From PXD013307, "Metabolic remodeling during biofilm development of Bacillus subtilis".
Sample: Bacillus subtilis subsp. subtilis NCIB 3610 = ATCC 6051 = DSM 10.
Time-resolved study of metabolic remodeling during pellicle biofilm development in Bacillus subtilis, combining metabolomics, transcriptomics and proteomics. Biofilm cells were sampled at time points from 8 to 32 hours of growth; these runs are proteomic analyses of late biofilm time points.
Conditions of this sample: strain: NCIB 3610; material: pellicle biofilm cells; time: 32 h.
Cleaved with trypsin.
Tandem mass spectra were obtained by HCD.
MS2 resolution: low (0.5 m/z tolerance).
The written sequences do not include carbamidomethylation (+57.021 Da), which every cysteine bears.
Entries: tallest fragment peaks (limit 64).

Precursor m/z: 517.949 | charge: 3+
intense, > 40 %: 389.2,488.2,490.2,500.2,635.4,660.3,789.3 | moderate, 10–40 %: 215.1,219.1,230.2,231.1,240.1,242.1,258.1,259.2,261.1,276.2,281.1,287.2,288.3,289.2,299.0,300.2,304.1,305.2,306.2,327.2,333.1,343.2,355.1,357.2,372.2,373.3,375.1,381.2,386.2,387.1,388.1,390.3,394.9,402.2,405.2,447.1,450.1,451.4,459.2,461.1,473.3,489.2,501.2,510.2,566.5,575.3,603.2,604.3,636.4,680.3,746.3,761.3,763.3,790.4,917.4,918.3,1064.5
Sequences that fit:
#1 FREGLGEQFVLTR (0.99)
Elemental formula: C70H110N20O20 | Monoisotopic mass: 1550.8205 Da | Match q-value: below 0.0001 | Observed mass: 1550.825 Da | Order not fixed by the main ion series: F1-R2, E3-G4, L11-R13
Peak labels:
  389.2 y3
  488.2 y4
  635.4 y5
  304.1 b2
  490.2 b4
  603.2 b5
  660.3 b6
  789.3 b7
  917.4 b8
  459.2 b8^2+
  1064.5 b9
  258.1 y2-H2O
  372.2 y3-NH3
  386.2 b7-H2O^2+
  405.2 a3
  575.3 a5
  276.2 y2 or a2
  390.3 y3 isotope
  489.2 y4 isotope
  604.3 b5 isotope
  636.4 y5 isotope
  790.4 b7 isotope
  918.3 b8 isotope